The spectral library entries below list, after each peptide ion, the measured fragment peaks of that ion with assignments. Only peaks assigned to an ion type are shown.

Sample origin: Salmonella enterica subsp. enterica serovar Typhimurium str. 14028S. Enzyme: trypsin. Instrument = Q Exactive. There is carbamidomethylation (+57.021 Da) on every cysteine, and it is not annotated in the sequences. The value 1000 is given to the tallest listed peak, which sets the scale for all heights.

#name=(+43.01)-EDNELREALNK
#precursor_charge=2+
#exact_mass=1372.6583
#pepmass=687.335
m/e | norm. int. | label
1113.506 | 1000 | b9+
129.102 | 989 | y1-H2O+
1227.557 | 805 | b10+
1086.591 | 762 | y9+
261.154 | 716 | y2+
147.113 | 536 | y1+
244.129 | 417 | y2-NH3+
130.086 | 374 | y1-NH3+
173.056 | 328 | b1+
1096.495 | 273 | b9-NH3+
1085.528 | 271 | a9+
843.507 | 269 | y7+
730.423 | 261 | y6+
601.305 | 255 | y10++
145.061 | 237 | a1+
374.242 | 226 | y3+
678.332 | 208 | precursor-H2O++
102.055 | 196 | Imm-E
ID confidence: probable